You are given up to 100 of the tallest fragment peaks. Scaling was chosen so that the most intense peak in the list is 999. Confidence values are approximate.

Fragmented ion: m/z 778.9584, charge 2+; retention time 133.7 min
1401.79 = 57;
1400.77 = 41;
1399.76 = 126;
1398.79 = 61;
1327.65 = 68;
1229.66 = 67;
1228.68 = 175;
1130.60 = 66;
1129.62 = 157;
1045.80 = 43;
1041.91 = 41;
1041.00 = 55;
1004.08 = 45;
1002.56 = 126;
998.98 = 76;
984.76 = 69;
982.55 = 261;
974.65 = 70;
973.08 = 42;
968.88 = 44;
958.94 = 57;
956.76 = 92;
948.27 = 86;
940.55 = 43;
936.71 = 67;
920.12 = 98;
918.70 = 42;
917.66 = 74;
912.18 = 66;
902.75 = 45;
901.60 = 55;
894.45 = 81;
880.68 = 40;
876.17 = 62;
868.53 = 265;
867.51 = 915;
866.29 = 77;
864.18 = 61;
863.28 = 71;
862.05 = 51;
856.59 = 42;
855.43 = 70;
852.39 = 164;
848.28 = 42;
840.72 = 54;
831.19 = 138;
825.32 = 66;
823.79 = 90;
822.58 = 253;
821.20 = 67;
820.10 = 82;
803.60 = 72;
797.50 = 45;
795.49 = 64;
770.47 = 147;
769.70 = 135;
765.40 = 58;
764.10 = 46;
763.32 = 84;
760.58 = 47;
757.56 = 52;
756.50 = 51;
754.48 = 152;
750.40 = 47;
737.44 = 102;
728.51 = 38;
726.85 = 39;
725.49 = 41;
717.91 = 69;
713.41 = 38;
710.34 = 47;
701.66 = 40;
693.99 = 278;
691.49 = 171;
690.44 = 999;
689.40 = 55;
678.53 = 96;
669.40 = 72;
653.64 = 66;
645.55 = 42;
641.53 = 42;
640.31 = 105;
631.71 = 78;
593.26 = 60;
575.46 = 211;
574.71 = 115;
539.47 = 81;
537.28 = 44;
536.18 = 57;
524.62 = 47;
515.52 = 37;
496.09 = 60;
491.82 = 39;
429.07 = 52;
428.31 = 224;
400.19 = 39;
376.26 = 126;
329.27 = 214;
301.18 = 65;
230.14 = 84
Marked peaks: 376.26 -> y1+ +K(tmt), 539.47 -> y2+ +Y, 640.31 -> y3+ +T, 754.48 -> y4+ +N, 867.51 -> y5+ +L, 982.55 -> y6+ +N(deam), 491.82 -> y6++, 1129.62 -> y7+ +F, 1228.68 -> y8+ +V, 329.27 -> b1+ +(tmt)-V, 428.31 -> b2+ +V, 575.46 -> b3+ +F, 690.44 -> b4+ +N(deam), 803.60 -> b5+ +L, 917.66 -> b6+ +N, 737.44 -> y4-NH3+, 301.18 -> a1+, 691.49 -> b4+ isotope, 868.53 -> y5+ isotope, 918.70 -> b6+ isotope, 1130.60 -> y7+ isotope, 1229.66 -> y8+ isotope
Hits:
  (tmt)-VVFN(deam)LNTYK(tmt) - very high
Modifications: a TMT 6/10/11-plex tag on the N-terminus, deamidation on N4 and a TMT 6/10/11-plex tag on K9
Monoisotopic mass: 1555.9016 Da
Error: +0.4 ppm
Explained intensity: 45%
Source protein: Integrin alpha-2 (ITGA2, P17301)
Observed mass: 1555.902 Da
Order taken from the database: none

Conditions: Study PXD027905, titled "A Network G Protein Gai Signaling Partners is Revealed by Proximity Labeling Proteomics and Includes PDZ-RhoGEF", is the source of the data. Sample: Homo sapiens. Protease used: trypsin. Spectra from Orbitrap Fusion, fragmentation method CID. Low-resolution MS/MS; allow 0.5 m/z on fragment masses.